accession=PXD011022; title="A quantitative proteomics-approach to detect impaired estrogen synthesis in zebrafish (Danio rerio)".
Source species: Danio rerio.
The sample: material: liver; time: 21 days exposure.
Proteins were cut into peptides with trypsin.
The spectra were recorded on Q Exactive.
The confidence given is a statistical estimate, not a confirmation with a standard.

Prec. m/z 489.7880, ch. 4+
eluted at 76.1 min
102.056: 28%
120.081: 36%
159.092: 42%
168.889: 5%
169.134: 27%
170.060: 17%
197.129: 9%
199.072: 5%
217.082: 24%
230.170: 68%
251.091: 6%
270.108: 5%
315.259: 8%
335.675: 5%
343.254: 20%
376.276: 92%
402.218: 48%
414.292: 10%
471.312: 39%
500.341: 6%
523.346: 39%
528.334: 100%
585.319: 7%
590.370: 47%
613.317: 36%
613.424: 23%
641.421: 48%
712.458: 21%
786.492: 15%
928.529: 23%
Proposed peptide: [+229.1629]-IAGGLASELEPVVDK[+229.1629], secure
Modifications: a TMT 6/10/11-plex tag on the N-terminus and a TMT 6/10/11-plex tag on K15
Error: -5.9 ppm
Backbone bonds with an ion: 10 of 14
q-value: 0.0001
Taxon: Danio rerio
Observed mass: 1955.123 Da
Residues the ladder does not order: S7-E8, L9-E10, P11-V12, V13-D14
Ion assignments: imm E 102.056, int PV-CO 169.134, int PV 197.129, int SE-H2O 199.072, int SE 217.082, tag ion 230.170, a1 315.259, b1 343.254, y1 376.276, b2 414.292, b3 471.312, a4 500.341, b4 528.334, y3 590.370, a5 613.424, b5 641.421, b6 712.458, y5 786.492, b8 928.529